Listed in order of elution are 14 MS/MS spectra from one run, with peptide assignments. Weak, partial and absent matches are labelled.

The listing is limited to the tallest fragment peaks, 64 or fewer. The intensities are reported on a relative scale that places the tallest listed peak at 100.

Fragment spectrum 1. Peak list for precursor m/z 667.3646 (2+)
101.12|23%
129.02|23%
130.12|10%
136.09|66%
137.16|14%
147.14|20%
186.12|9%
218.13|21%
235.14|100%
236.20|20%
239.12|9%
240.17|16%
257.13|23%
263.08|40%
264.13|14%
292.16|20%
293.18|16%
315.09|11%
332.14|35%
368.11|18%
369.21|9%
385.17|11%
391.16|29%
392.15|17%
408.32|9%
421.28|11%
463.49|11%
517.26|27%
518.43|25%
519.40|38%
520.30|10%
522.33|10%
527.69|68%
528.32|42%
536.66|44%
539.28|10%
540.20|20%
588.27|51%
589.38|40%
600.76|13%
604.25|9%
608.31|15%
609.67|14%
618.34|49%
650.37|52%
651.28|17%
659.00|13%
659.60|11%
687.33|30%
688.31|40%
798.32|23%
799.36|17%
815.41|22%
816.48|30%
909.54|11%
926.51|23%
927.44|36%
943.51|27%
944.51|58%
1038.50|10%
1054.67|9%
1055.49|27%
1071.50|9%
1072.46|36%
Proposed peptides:
1. VYQQQVAK(cam)NAK, fairly confident
Mods: carbamidomethylation on K8; Intensity explained: 40%; Residues the ladder does not order: V1-Y2
Peak assignments:
ion	m/z
y1-H2O	129.02
Y immonium	136.09
y1	147.14
y2	218.13
a2	235.14
b2	263.08
y3-NH3	315.09
y3	332.14
b3	391.16
y7(2+)	408.32
y4	517.26
b4	519.40
b4 13C	520.30
y9(2+)	536.66
y5	588.27
y6	687.33
y7	815.41
y8-NH3	926.51
y8	943.51
y9	1071.50

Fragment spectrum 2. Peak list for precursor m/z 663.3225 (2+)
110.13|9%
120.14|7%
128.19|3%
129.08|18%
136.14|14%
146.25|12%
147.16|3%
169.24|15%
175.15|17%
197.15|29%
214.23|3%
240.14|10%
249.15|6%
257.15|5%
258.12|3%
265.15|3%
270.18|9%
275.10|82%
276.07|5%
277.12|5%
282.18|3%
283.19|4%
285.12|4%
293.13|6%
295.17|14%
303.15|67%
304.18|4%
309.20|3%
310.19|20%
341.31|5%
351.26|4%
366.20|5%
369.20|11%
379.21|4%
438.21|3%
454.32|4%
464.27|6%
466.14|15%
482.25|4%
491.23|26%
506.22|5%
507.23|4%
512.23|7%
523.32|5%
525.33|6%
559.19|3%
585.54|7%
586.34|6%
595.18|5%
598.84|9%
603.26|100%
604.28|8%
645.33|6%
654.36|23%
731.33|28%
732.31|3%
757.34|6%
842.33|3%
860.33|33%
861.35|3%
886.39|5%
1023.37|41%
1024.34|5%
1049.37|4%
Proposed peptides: none found

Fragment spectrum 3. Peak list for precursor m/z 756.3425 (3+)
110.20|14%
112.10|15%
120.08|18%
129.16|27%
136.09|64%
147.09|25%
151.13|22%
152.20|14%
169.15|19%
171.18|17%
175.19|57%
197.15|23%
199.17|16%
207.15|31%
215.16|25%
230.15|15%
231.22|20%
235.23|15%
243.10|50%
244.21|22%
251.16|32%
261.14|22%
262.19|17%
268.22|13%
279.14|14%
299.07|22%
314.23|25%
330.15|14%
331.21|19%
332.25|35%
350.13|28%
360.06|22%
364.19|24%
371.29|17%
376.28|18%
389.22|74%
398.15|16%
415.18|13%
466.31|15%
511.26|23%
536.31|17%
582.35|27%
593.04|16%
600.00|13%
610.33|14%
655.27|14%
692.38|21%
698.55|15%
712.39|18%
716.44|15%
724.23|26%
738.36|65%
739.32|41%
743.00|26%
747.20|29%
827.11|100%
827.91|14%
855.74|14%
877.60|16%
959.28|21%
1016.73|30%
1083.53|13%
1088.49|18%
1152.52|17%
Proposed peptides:
1. AYDYTPAPGIDRDDSENNPR with an M+1 precursor, tentative
Peak assignments:
ion	m/z
Y immonium	136.09
y1	175.19
a2	207.15
b2	235.23
b3-H2O	332.25
b3	350.13
y6	716.44
y13(2+)	743.00
y15(2+)	827.11
y16(2+)	877.60
y17(2+)	959.28
y18(2+)	1016.73

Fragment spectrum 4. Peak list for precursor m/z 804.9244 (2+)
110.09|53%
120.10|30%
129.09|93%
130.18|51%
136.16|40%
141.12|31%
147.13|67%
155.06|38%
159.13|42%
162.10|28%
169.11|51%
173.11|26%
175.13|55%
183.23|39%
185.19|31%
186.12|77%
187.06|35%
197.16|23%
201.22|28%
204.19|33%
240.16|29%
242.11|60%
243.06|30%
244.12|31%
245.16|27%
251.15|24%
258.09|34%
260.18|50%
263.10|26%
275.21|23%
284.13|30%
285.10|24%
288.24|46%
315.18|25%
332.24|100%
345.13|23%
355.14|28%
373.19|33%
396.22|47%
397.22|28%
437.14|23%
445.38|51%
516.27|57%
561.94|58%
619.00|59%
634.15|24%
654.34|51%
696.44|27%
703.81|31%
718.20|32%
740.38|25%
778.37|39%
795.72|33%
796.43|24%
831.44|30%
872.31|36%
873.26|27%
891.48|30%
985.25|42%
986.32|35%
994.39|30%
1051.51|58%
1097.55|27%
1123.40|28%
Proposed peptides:
1. DSGIK(cam)C(cam)IYVAIGQK, leaning
Peak assignments:
ion	m/z
y1-H2O	129.09
Y immonium	136.16
y1	147.13
a2	175.13
b3-H2O	242.11
b3	260.18
y2	275.21
y3-NH3	315.18
y3	332.24
a4	345.13
b4-H2O	355.14
b4	373.19
y4	445.38
y5	516.27
y10(2+)	619.00
y12(2+)	703.81
b6	718.20
y7	778.37
parent-H2O(2+)	795.72
b7	831.44
y8	891.48
b8	994.39
y9	1051.51

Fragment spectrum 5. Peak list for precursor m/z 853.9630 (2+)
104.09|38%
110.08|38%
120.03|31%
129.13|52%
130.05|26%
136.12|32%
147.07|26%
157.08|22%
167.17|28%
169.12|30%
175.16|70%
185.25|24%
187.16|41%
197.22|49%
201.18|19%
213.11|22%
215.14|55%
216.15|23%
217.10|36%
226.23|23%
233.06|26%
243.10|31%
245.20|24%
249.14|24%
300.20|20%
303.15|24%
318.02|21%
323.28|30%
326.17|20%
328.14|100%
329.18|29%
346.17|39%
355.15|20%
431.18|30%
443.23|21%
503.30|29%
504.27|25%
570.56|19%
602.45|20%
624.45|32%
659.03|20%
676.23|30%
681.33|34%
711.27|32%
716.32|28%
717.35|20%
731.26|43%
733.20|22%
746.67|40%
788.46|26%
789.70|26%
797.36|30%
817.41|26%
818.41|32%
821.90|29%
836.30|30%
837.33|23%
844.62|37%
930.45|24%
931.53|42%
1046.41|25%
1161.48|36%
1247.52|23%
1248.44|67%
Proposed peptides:
1. LTMLSDDLTN(deam)VTVKR, tentative
2. LTMLSDDLTNVTVKR with an M+1 precursor, tentative
The 1 Da shift has two readings: isotope or deamidation.
Peak assignments for the first candidate:
ion	m/z
M immonium	104.09
y1-H2O	157.08
y1	175.16
a2	187.16
b2	215.14
y2	303.15
a3	318.02
b3-H2O	328.14
b3	346.17
y4	503.30
y5	602.45
y12(2+)	681.33
y14(2+)	797.36
y7	818.41
parent-H2O(2+)	844.62
y8	931.53
y10	1161.48
y11	1248.44

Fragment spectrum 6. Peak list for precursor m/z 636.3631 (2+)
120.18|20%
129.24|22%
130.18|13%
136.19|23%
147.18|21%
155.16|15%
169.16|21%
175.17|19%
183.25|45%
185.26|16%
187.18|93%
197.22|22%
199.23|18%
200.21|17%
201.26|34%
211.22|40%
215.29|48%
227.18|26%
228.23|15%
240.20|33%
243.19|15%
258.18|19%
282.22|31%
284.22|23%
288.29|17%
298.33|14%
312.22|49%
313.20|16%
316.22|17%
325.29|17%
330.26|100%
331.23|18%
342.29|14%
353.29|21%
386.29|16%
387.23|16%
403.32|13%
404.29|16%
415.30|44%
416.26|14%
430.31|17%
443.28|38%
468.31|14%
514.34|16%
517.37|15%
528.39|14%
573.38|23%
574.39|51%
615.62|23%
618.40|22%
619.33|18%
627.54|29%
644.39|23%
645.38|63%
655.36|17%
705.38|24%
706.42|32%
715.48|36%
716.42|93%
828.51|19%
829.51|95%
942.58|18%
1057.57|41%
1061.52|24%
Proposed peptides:
1. LTDILAAGLQQ(deam)K, fairly confident
2. LTDILAAGLQ(deam)QK, doubtful
Same sequence; the site is what is uncertain.
Mods: deamidation on Q11; Intensity explained: 47%; Residues the ladder does not order: L1-T2, Q10-Q11
Peak assignments for the first candidate:
ion	m/z
y1	147.18
a2	187.18
b2-H2O	197.22
b2	215.29
y2-H2O	258.18
b3-H2O	312.22
b3	330.26
y3-H2O	386.29
y3	404.29
y8(2+) or a4	415.30
b4	443.28
y4	517.37
a5	528.39
y5	574.39
y6	645.38
y7	716.42
y8	829.51
y9	942.58
y10	1057.57

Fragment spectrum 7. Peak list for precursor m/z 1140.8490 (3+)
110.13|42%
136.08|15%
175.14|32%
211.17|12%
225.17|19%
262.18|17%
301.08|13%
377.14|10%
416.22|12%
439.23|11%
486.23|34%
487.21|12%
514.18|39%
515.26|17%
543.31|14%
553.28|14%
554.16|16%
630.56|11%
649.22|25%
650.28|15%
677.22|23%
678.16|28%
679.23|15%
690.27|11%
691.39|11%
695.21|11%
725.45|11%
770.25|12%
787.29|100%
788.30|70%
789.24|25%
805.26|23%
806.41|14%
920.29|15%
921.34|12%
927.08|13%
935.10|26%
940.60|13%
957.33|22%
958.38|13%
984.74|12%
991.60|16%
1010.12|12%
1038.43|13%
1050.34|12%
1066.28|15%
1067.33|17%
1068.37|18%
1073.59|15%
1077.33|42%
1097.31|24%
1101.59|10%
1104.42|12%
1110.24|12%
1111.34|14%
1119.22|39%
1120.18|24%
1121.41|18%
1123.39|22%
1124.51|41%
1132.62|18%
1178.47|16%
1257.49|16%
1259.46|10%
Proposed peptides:
1. TC(cam)DHYQNFPLYLGGETHEHYGIPHGFSSR with an M+1 precursor, leaning
2. TC(cam)DHYQN(deam)FPLYLGGETHEHYGIPHGFSSR, doubtful
3. TC(cam)DHYQ(deam)NFPLYLGGETHEHYGIPHGFSSR, doubtful
The 1 Da shift has two readings: isotope or deamidation.
Peak assignments for the first candidate:
ion	m/z
H immonium	110.13
Y immonium	136.08
y1	175.14
y2	262.18
b3	377.14
b4	514.18
b4 13C	515.26
y5	553.28
a5	649.22
b5	677.22
y6	690.27
y7	787.29
b6	805.26
b6 13C	806.41
y9	957.33
y9 13C	958.38
a8	1038.43
b8	1066.28
y11	1257.49
b10-NH3	1259.46

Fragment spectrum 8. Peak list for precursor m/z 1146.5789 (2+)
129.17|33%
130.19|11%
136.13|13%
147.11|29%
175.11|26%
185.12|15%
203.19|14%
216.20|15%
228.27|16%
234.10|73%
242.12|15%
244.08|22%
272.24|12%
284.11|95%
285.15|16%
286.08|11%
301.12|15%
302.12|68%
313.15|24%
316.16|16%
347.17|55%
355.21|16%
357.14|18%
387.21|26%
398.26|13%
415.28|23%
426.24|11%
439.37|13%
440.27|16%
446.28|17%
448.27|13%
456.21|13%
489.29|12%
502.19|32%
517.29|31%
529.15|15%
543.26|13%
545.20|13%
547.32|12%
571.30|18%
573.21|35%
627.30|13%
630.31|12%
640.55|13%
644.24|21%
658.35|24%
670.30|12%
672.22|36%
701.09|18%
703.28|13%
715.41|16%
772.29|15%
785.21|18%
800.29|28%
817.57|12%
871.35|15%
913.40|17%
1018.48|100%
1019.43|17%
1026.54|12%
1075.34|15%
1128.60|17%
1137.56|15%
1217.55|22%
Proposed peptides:
1. DSVINEGFNVAKPW(diox)ADAVISK, fairly confident
Mods: dioxidation on W14; Intensity explained: 53%; Residues the ladder does not order: D1-V3, F8-V10, A11-K12, P13-W14, A15-D16
Peak assignments:
ion	m/z
y1-H2O	129.17
y1	147.11
a2	175.11
b2-H2O	185.12
y2	234.10
b3-H2O	284.11
b3	302.12
y3	347.17
a4	387.21
b4	415.28
y4	446.28
y5	517.29
b5	529.15
a6	630.31
b6	658.35
y7	703.28
b7	715.41
y9	1018.48
y9 13C	1019.43
b10	1075.34
y10-H2O or b11-H2O	1128.60
parent-H2O(2+)	1137.56
y11	1217.55

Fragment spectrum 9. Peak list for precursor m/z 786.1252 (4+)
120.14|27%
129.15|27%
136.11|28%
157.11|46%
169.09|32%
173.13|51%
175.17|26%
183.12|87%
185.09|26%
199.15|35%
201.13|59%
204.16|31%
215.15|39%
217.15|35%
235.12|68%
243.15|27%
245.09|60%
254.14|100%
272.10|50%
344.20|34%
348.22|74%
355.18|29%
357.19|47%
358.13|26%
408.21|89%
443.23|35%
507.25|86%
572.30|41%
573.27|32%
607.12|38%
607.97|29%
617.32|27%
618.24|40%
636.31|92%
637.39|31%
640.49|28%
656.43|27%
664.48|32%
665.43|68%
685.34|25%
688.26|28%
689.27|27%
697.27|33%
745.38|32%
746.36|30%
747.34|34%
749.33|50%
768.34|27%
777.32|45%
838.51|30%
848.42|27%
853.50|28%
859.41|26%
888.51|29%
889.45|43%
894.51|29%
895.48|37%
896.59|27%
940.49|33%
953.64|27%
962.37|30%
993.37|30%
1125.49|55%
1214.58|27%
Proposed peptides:
1. LSAITDW(diox)SAENVHHAIQATADELEVGM(ox)GK, doubtful
Peak assignments:
ion	m/z
y1-H2O	129.15
a2	173.13
b2-H2O	183.12
b2	201.13
y2	204.16
b3-H2O or y5(2+)	254.14
b3	272.10
y4	408.21
y5	507.25
y6	636.31
y6 13C	637.39
y7	749.33
b8-H2O	888.51
b16(2+)	889.45
b17(2+)	953.64
y9	993.37

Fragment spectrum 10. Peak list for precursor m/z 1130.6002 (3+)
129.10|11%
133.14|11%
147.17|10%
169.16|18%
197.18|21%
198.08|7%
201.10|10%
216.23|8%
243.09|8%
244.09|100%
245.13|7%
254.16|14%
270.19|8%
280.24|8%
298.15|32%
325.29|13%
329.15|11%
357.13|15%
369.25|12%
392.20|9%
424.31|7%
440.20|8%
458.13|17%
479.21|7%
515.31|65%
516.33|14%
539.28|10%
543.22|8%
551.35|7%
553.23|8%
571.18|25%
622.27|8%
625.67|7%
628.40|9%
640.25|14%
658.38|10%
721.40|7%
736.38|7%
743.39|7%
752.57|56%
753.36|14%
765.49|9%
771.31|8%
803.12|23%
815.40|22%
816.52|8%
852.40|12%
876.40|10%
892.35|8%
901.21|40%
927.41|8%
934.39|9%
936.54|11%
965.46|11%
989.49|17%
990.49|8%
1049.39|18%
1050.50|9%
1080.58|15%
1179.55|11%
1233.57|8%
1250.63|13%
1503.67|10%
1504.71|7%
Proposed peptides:
1. N(deam)QLPSGSELSLYDIAPVTPGVAVDLSHIPTAVK, leaning
2. NQ(deam)LPSGSELSLYDIAPVTPGVAVDLSHIPTAVK, doubtful
Same sequence; the site is what is uncertain.
Peak assignments for the first candidate:
ion	m/z
y1-H2O	129.10
y1	147.17
b2	244.09
a3	329.15
b3	357.13
y5	515.31
y5 13C	516.33
y12(2+)	625.67
y6	628.40
y15(2+)	752.57
y7	765.49
y16(2+)	803.12
y8 or y17(2+)	852.40
y18(2+)	901.21
b9	927.41
y19(2+)	936.54
y9	965.46
y10	1080.58
y11	1179.55
y12-NH3	1233.57
y12	1250.63
y15	1503.67
y15 13C	1504.71

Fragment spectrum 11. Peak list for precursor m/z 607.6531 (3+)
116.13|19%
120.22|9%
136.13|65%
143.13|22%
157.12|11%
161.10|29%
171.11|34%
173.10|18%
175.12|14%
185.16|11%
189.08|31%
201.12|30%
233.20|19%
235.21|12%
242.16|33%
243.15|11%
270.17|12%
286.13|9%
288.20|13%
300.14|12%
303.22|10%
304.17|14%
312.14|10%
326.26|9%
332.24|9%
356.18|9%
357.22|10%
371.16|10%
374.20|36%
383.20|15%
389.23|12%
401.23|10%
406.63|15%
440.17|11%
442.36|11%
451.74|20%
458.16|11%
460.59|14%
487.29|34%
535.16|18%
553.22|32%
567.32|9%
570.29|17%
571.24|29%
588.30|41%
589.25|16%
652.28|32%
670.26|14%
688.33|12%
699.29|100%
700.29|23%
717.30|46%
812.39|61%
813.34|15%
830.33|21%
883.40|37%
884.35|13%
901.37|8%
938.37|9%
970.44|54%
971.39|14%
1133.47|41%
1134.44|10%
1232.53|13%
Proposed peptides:
1. STAESIVYSALE(-h2o)TLAQR, tentative
2. STAESIVYS(-h2o)ALETLAQR, doubtful
3. STAESIVYSALET(-h2o)LAQR, doubtful
Same sequence; the site is what is uncertain.
Peak assignments for the first candidate:
ion	m/z
Y immonium	136.13
a2	161.10
y1	175.12
b2	189.08
y2-NH3	286.13
y2	303.22
y3-H2O	356.18
b4-H2O	371.16
y3	374.20
b4	389.23
y7(2+)	406.63
y8(2+)	442.36
b5-H2O	458.16
y4	487.29
y10(2+)	567.32
y5-H2O	570.29
b6-H2O or y5-NH3	571.24
y5	588.30
b7-H2O	670.26
b7	688.33
y6	699.29
y6 13C	700.29
y13(2+)	717.30
y7	812.39
y7 13C	813.34
y8	883.40
y8 13C	884.35
b9	938.37
y9	970.44
y9 13C	971.39
y10	1133.47
y10 13C	1134.44
y11	1232.53

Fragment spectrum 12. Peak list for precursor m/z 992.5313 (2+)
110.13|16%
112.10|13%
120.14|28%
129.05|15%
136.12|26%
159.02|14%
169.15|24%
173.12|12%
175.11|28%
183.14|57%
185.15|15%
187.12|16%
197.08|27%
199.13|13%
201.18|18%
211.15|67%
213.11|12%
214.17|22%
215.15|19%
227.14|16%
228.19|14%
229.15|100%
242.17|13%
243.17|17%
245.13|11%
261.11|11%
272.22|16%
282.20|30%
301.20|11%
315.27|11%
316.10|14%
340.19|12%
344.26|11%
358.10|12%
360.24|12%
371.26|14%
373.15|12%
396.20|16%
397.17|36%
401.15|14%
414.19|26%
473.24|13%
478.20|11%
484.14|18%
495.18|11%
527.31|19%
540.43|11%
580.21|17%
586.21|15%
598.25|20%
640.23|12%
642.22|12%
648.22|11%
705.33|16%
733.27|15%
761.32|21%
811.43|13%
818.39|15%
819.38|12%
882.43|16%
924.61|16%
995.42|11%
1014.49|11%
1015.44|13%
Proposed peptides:
1. (+26)-LAADSNYAGNLILHYLPI, tentative
Peak assignments:
ion	m/z
H immonium	110.13
a1	112.10
Y immonium	136.12
a2	183.14
b2	211.15
y2	229.15
b3	282.20
b4	397.17
b5	484.14
b6-H2O	580.21
b6	598.25
y5	642.22
a7	733.27
b7	761.32

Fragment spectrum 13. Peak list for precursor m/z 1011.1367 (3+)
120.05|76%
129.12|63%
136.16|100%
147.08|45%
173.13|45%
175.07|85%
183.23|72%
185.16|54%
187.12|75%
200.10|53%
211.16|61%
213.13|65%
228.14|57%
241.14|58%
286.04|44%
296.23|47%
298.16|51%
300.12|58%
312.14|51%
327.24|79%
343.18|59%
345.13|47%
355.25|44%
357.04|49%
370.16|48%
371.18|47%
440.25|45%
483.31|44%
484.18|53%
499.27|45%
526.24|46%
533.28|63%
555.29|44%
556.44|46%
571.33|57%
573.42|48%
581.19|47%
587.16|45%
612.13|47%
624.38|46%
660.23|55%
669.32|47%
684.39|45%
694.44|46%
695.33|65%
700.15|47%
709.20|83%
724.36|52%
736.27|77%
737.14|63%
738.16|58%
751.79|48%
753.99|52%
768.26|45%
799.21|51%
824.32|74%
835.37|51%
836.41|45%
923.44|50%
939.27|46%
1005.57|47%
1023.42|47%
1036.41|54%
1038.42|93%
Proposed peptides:
1. GTSVFSGQIGEQVASALC(cam)TVVDDGTMMNR with an M+1 precursor, fairly confident
Mods: carbamidomethylation on C18; Intensity explained: 16%; Residues the ladder does not order: G1-V4, F5-A14, S15-V20, G24-N28
Peak assignments:
ion	m/z
F immonium	120.05
y1	175.07
b4	345.13
y6	709.20
y7	824.32
y15(2+)	835.37
y8	939.27
y9	1038.42

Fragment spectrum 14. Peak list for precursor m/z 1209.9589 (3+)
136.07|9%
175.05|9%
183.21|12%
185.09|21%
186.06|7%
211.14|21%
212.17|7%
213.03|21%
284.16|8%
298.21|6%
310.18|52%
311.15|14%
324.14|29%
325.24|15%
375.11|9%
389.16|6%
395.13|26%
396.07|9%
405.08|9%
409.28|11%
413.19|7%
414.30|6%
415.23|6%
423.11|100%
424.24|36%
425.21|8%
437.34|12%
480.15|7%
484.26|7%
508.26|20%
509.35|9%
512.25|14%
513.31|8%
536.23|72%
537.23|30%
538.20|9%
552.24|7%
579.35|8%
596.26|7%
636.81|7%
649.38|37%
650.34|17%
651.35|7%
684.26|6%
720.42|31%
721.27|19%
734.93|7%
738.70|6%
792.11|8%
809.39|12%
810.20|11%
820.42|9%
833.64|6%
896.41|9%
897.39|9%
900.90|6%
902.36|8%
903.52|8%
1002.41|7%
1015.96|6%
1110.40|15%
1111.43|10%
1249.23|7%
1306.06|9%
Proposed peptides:
1. (+26)-DAPLLIAVTVLTSMETSDLHDLGVTLSPAEHAER, tentative
Peak assignments:
ion	m/z
y1	175.05
a2	185.09
b2	213.03
b3	310.18
y3	375.11
b4	423.11
b4 13C	424.24
a5	508.26
y4	512.25
b5	536.23
b5 13C	537.23
b6	649.38
b6 13C	650.34
b7	720.42
b7 13C	721.27
y7	809.39
y8	896.41
y25(3+) or b9-NH3	903.52
y10	1110.40
y10 13C	1111.43

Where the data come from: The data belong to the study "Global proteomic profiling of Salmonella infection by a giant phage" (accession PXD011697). The specimen is from Salmonella phage SPN3US. Sample conditions: material: cells; medium: M9CA medium with glucose. Protease for the digest: trypsin. For these measurements the instrument was Orbitrap Fusion Lumos. The fragment scans are low resolution (about ±0.5 m/z).